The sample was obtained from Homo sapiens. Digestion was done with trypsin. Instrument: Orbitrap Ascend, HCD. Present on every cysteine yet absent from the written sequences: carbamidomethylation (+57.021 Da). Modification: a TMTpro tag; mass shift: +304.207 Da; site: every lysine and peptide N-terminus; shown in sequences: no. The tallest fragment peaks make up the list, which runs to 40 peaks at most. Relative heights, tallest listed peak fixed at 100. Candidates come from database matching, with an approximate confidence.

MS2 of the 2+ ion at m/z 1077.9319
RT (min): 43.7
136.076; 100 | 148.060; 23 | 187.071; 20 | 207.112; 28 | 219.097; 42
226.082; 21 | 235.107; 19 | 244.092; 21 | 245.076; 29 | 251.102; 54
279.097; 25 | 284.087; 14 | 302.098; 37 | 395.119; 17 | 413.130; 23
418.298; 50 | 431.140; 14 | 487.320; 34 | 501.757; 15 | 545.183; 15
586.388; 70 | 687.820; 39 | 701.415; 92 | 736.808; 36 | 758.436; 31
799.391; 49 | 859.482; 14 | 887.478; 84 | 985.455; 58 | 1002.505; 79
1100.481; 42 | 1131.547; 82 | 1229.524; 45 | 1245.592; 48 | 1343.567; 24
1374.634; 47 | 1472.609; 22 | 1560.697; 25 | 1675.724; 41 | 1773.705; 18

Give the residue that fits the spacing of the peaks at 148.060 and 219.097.
Gap: 71.037 | Match: alanine (A) | Residue mass: 71.037

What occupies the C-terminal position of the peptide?
Glutamate, i.e. E.

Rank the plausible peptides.
LS(ph)VDGEDENEGEDYAE 99%

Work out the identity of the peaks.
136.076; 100 Y immonium | 148.060; 23 y1 | 187.071; 20 int(GE) | 207.112; 28 int(YA-CO) | 219.097; 42 y2
226.082; 21 int(EN-H2O) | 235.107; 19 int(YA) | 244.092; 21 int(EN) | 245.076; 29 int(ED) | 251.102; 54 int(DY-CO)
279.097; 25 int(DY) | 284.087; 14 int(DGE-H2O) | 302.098; 37 int(DGE) | 395.119; 17 unassigned | 413.130; 23 unassigned
418.298; 50 b1 | 431.140; 14 int(GEDE) | 487.320; 34 b2-H3PO4 | 501.757; 15 unassigned | 545.183; 15 unassigned
586.388; 70 b3-H3PO4 | 687.820; 39 unassigned | 701.415; 92 b4-H3PO4 | 736.808; 36 unassigned | 758.436; 31 b5-H3PO4
799.391; 49 b4 | 859.482; 14 unassigned | 887.478; 84 b6-H3PO4 | 985.455; 58 b6 | 1002.505; 79 b7-H3PO4
1100.481; 42 b7 | 1131.547; 82 b8-H3PO4 | 1229.524; 45 b8 | 1245.592; 48 b9-H3PO4 | 1343.567; 24 b9
1374.634; 47 b10-H3PO4 | 1472.609; 22 b10 | 1560.697; 25 b12-H3PO4 | 1675.724; 41 b13-H3PO4 | 1773.705; 18 b13

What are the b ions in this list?
b1, b4, b6, b7, b8, b9, b10 and b13.

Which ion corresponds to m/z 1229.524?
m/z 1229.524 is identified as b8, representing the first 8 residues (LSVDGEDE), charge 1+.

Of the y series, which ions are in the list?
y1 and y2.